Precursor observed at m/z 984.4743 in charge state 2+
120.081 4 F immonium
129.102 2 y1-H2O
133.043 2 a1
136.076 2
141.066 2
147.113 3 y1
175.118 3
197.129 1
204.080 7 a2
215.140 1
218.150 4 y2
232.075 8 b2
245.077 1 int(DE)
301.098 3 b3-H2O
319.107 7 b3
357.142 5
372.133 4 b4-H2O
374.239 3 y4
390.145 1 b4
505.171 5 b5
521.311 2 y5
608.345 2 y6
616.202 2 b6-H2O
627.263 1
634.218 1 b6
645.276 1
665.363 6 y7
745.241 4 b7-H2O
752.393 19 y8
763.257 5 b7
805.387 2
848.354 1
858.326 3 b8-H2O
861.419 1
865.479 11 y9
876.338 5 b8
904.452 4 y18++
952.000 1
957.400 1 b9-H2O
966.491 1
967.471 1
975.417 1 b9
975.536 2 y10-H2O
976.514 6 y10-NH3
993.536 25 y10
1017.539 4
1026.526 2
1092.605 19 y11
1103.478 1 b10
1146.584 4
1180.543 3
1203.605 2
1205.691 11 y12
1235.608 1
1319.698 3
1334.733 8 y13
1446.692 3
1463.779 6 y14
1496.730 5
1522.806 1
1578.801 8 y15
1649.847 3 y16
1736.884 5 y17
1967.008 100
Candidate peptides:
1. C[Carbamidomethyl]ASADEELVQISGSFGVAK | near certain
Mass error: +1.7 ppm; Matched intensity: 58%; Cleavages seen: 17 of 18; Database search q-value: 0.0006; Measured neutral mass: 1966.934 Da; Order not fixed by the main ion series: G16-V17

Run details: Derived from Nicotiana benthamiana. Recorded for this sample: material: leaf nuclear fractions and isolated Cajal bodies; extract: fluorescence-activated sorted nuclei and particles, crosslink reversed; method: label-free, Orbitrap Exploris 480, top20 HCD; pooled peak list. Digestion enzyme: trypsin. Charge deconvolution was applied to those fragments whose charge was readable.